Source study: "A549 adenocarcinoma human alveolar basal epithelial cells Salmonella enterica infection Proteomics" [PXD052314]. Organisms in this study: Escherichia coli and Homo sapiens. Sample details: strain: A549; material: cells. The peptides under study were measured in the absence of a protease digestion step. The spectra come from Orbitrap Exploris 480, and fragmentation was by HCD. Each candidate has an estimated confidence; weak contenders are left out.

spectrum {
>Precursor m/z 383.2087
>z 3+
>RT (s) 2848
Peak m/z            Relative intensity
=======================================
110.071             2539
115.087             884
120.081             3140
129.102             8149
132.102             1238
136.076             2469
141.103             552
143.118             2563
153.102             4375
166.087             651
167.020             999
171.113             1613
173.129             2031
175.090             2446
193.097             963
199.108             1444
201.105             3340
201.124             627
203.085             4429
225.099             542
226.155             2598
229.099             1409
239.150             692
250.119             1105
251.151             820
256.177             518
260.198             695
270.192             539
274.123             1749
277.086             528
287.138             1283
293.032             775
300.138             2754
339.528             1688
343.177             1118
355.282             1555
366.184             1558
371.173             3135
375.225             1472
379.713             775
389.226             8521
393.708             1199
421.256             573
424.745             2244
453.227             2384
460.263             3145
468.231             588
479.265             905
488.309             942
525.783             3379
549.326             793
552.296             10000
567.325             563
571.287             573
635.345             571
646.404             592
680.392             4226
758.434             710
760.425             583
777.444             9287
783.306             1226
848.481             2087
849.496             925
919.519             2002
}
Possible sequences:
  PMAAPKVRFM (prob. 99%)
Chemical formula: C52H86N14O11S2
Mass error: +0.1 ppm
Bonds covered: 7 of 9
Residues whose order the peaks leave open: R8-M10
Annotated peaks:
y3	453.227
y4	552.296
y5	680.392
y6	777.444
y6^2+	389.226
y7	848.481
y7^2+	424.745
y8	919.519
y8^2+	460.263
y9^2+	525.783
b2	229.099
b3	300.138
b4	371.173
b5	468.231
y6-NH3	760.425
a2	201.105
a4	343.177
int. MA-CO	175.090
int. MA	203.085
int. PK	226.155
int. VR	256.177
int. MAA	274.123
immonium F	120.081